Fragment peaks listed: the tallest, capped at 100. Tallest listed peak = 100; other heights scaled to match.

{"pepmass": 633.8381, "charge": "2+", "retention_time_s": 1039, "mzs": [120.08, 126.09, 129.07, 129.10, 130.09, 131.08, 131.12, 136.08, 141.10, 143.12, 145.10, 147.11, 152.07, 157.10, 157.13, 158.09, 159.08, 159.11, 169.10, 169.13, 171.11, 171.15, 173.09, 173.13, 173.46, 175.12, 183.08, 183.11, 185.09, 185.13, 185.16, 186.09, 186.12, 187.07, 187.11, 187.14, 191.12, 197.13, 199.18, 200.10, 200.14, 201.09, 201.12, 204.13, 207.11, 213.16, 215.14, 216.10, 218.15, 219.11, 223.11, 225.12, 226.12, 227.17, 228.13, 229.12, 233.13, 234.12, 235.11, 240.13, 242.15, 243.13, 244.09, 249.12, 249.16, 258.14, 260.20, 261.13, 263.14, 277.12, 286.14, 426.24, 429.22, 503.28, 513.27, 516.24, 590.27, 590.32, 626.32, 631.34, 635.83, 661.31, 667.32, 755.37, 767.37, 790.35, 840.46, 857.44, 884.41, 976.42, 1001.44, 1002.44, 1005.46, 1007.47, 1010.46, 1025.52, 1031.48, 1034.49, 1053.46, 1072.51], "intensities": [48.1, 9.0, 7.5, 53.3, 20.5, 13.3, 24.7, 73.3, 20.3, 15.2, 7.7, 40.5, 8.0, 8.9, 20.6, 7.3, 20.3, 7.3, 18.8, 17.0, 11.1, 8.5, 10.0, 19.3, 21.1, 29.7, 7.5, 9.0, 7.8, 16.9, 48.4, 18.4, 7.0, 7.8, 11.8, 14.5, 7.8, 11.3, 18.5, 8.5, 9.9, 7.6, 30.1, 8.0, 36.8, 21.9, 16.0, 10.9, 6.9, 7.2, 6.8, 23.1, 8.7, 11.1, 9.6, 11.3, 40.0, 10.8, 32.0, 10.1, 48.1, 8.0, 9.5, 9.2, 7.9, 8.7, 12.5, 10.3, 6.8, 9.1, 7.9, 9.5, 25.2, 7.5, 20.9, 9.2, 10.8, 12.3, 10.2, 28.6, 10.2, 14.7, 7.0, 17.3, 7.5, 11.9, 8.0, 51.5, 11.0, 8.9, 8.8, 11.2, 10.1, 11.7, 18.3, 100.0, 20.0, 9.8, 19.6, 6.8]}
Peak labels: 147.11 = y1 +K | 503.28 = y4 +LQD | 857.44 = y7 +PQE | 429.22 = y7^2 | 1025.52 = y9 +PA | 513.27 = y9^2 | 242.15 = b2 +IQ | 129.10 = y1-18 | 130.09 = y1-17 | 225.12 = b2-17
Likeliest peptide: IQPAPQELQDK
Conf.: fairly confident, 90%
Other contenders: nothing close
Mods: none
Molecular formula: C55H91N15O19
Matched intensity: 23%

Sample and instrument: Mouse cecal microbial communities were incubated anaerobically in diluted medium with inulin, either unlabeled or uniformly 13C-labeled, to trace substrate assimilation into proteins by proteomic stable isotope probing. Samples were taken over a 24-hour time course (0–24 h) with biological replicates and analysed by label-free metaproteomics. The proteins were cleaved with trypsin. How were the spectra acquired? On Orbitrap Fusion, using HCD.